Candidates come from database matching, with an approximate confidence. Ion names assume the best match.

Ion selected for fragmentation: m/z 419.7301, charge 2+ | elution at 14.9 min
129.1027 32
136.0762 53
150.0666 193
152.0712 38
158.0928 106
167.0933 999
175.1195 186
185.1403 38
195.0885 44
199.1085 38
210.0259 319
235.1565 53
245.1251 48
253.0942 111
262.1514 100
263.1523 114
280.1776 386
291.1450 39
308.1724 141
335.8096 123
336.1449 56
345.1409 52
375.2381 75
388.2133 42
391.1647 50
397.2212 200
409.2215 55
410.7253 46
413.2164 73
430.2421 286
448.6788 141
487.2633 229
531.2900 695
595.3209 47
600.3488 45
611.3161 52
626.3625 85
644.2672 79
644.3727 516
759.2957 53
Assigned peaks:
ion	m/z
y1 +R	175.12
y4 +PTG	430.24
y5 +T	531.29
y6 +L	644.37
b1 +[Carbamidomethyl]-H	195.09
b2 +L	308.17
b3 +T	409.22
y1-NH3	158.09
y4-NH3	413.22
y6-H2O	626.36
a1	167.09
a2	280.18
prec-H2O 2+	410.73
int TP	199.11
Putative peptide: [Carbamidomethyl]-HLTPTGR (possible) or H[Carbamidomethyl]LTPTGR (unlikely)
From protein: Limbic system-associated membrane protein (LSAMP, Q13449)
Species: Homo sapiens
Observed mass: 837.446 Da

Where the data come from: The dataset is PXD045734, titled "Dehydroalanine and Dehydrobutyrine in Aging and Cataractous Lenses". The sample was prepared from Homo sapiens. Conditions of this sample: material: lens fiber cells; extract: urea-insoluble fraction. Protein digestion was performed with trypsin. The instrument was Q Exactive, and the fragmentation method was HCD.